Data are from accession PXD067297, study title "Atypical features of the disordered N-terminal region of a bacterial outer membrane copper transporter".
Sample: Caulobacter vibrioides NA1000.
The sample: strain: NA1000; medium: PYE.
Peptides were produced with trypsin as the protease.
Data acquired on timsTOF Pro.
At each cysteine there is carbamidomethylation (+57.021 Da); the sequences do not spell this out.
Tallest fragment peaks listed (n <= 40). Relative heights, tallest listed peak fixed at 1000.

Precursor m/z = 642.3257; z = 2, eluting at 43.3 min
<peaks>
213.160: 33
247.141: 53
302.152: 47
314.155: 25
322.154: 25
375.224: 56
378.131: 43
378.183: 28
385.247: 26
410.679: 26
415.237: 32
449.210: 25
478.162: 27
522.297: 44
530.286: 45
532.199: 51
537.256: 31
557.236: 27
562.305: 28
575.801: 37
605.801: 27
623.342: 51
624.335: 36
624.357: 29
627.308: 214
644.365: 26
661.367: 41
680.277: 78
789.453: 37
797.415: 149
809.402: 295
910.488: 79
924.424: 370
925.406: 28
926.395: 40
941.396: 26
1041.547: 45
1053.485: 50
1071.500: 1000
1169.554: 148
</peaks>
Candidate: IVFDDATFLDK - 0.99
Elemental formula: C60H90N12O19 | Theoretical neutral mass: 1282.6445 Da | Precursor error: -6.0 ppm | Share of listed intensity explained: 56% | Bonds covered: 6 of 10 | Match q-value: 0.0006 | From protein: Peptidyl-prolyl cis-trans isomerase (CCNA_01655, A0A0H3C7Y1) | Residues: 106-116 | Neutral mass: 1282.637 Da | Cleavage: one end was not made by the enzyme
Explained peaks: 213.160 is b_2, 375.224 is y_3, 378.131 is internal FDD, 522.297 is y_4, 623.342 is y_5, 809.402 is y_7, 924.424 is y_8, 1053.485 is y_9-H2O, 1071.500 is y_9